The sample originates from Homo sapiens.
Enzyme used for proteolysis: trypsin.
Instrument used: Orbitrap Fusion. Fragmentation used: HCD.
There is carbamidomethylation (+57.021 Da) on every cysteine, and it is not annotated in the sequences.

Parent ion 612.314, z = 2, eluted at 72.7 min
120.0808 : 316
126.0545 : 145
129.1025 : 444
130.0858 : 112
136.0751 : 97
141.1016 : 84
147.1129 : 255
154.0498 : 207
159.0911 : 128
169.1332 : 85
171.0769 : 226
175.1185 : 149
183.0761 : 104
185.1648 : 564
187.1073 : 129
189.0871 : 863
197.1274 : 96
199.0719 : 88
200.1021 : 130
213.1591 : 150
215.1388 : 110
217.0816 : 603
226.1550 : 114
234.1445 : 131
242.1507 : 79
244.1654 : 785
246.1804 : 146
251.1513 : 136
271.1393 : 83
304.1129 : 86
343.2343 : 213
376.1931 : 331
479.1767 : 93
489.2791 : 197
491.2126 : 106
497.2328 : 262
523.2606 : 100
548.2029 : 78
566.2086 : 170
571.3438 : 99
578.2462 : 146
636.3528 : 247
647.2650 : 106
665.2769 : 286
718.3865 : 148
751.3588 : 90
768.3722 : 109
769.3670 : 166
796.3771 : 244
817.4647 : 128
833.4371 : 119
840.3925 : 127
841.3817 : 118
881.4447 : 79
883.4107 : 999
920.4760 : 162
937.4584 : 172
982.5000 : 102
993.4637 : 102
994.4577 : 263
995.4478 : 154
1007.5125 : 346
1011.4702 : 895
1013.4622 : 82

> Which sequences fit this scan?
VIQSCFLSNR
Probability correct: 0.99

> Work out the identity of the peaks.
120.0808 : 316 imm F
126.0545 : 145 ?
129.1025 : 444 ?
130.0858 : 112 ?
136.0751 : 97 ?
141.1016 : 84 ?
147.1129 : 255 ?
154.0498 : 207 ?
159.0911 : 128 ?
169.1332 : 85 ?
171.0769 : 226 ?
175.1185 : 149 y1
183.0761 : 104 ?
185.1648 : 564 a2
187.1073 : 129 ?
189.0871 : 863 ?
197.1274 : 96 ?
199.0719 : 88 ?
200.1021 : 130 ?
213.1591 : 150 b2
215.1388 : 110 ?
217.0816 : 603 ?
226.1550 : 114 ?
234.1445 : 131 ?
242.1507 : 79 ?
244.1654 : 785 ?
246.1804 : 146 ?
251.1513 : 136 ?
271.1393 : 83 ?
304.1129 : 86 ?
343.2343 : 213 ?
376.1931 : 331 y3
479.1767 : 93 ?
489.2791 : 197 y4
491.2126 : 106 ?
497.2328 : 262 y8-H2O(2+)
523.2606 : 100 ?
548.2029 : 78 ?
566.2086 : 170 ?
571.3438 : 99 ?
578.2462 : 146 ?
636.3528 : 247 y5
647.2650 : 106 ?
665.2769 : 286 ?
718.3865 : 148 ?
751.3588 : 90 ?
768.3722 : 109 ?
769.3670 : 166 ?
796.3771 : 244 y6
817.4647 : 128 ?
833.4371 : 119 ?
840.3925 : 127 ?
841.3817 : 118 ?
881.4447 : 79 ?
883.4107 : 999 y7
920.4760 : 162 ?
937.4584 : 172 ?
982.5000 : 102 ?
993.4637 : 102 y8-H2O
994.4577 : 263 ?
995.4478 : 154 ?
1007.5125 : 346 ?
1011.4702 : 895 y8
1013.4622 : 82 ?

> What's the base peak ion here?
The signal at m/z 883.4107 is annotated y7: the last 7 residues (SCFLSNR), charge 1+.

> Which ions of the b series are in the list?
b2.

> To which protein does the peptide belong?
Putative phosphatidylinositol 4-kinase alpha-like protein P2 (PI4KAP2, A4QPH2), residues 567 to 576; number of other genes with the same peptide: 1.